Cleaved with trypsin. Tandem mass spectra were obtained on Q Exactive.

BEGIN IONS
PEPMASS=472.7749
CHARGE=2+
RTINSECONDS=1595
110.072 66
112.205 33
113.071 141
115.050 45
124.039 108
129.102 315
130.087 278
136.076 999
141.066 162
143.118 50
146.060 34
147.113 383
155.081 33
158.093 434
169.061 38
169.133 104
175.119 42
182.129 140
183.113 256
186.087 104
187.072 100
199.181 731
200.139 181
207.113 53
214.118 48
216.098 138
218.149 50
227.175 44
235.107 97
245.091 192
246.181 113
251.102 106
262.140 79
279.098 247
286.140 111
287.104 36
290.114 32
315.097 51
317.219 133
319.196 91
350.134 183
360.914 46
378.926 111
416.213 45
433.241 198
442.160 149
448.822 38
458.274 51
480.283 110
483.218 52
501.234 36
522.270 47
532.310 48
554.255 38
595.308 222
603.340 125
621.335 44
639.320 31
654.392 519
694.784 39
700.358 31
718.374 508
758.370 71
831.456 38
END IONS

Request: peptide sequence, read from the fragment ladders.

The 2+ precursor at m/z 472.7749 corresponds to a neutral mass of 943.535 Da.

y series (read from the C-terminus; start 19.018, water plus a proton):
y1 147.113: +128.095 = K
y2 218.149: +71.036 = A
y3 319.196: +101.047 = T
y4 433.241: +114.045 = N
y5 532.310: +99.069 = V
y6 603.340: +71.030 = A
y7 718.374: +115.034 = D
y8 831.456: +113.082 = L/I
Beyond the last y ion, up to the whole peptide (MH+): 113.09 = L/I

LIDAVNTAK, calculated mass 943.534 Da, is the peptide that was matched. These steps cannot tell L from I.

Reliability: secure, 99%
Identified fragments: 199.181 a2, 718.374 y7, 147.113 y1, 129.102 y1-H2O, 130.087 y1-NH3, 433.241 y4, 200.139 y2-H2O, 603.340 y6, 286.140 int(DAV), 319.196 y3, 218.149 y2, 532.310 y5, 416.213 y4-NH3, 227.175 b2, 831.456 y8, 700.358 y7-H2O
Probably mixed in: NAYDYAVK (2+), giving 186.087 b2, 246.181 y2, 317.219 y3, 480.283 y4, 595.308 y5, 758.370 y6